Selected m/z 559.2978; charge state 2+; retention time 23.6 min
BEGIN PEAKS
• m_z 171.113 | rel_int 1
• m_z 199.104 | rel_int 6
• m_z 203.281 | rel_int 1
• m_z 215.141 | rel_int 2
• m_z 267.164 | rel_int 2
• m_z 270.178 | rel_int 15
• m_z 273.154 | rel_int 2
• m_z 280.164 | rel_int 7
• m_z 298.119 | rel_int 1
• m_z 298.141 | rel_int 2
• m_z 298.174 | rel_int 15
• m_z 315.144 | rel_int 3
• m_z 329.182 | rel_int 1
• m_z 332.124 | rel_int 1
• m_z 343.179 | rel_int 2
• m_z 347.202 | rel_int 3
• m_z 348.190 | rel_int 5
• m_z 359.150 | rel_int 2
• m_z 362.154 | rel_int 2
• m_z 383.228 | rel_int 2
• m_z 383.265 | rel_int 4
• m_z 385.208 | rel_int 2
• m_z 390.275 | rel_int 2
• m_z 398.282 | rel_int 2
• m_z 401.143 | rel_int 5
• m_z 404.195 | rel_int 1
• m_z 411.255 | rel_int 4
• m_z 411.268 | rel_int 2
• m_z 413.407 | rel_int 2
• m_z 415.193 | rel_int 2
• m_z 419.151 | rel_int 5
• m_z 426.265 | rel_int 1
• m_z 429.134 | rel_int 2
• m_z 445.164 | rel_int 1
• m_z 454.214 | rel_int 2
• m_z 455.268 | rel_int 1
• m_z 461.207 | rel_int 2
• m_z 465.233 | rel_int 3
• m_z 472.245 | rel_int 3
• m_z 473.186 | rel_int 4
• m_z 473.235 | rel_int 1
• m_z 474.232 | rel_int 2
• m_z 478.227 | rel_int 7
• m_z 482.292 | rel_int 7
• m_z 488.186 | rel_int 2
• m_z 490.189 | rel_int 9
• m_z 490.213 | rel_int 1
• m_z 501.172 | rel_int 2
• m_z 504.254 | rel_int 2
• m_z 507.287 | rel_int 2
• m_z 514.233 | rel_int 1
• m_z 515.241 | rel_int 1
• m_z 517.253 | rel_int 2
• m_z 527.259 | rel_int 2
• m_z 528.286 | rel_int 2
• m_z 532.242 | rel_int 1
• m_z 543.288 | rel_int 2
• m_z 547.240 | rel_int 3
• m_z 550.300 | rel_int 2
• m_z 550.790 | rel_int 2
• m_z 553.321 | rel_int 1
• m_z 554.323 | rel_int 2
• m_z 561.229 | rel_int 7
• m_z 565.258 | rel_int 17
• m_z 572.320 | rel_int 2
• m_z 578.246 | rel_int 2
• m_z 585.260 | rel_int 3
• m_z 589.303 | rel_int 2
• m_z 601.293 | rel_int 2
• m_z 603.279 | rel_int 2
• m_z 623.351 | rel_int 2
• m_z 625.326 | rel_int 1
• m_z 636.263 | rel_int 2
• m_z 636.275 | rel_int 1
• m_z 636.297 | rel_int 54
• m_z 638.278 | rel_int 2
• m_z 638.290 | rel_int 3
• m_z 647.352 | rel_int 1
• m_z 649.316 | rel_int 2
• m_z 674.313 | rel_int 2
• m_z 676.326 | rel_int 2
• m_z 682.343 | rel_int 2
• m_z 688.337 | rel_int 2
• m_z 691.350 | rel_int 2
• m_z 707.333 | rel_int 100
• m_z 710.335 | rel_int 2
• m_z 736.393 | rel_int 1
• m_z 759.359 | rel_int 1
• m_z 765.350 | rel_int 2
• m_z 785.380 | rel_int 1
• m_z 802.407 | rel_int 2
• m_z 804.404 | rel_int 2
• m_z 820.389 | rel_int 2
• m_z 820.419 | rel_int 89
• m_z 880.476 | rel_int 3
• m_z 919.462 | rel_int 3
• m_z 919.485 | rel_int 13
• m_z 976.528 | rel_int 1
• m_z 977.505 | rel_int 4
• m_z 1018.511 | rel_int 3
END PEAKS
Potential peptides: {"(+42.01)-VGVLAASMEAK": "70%", "something else": "30%"}
Ion assignments:
707.333  y7
820.419  y8
636.297  y6
565.258  y5
298.174  b3
270.178  a3
919.485  y9
482.292  b5
280.164  b3-H2O
478.227  y4
199.104  b2
383.265  a4
411.255  b4
547.240  y5-H2O
802.407  y8-H2O
461.207  y4-NH3
550.300  precursor-H2O++
550.790  precursor-NH3++
329.182  y3-H2O
171.113  a2
332.124  int. MEA
553.321  b6

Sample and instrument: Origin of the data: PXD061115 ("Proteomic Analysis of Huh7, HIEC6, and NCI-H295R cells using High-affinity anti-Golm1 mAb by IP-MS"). The sample under study is from Homo sapiens. Recorded for this sample: strain: HIEC-6; treatment: anti-Golm1 (GP73) antibody pull-down; extract: immunoprecipitation. Digestion of the proteins employed trypsin. The experiment used Bruker Daltonics timsTOF series as its mass spectrometer.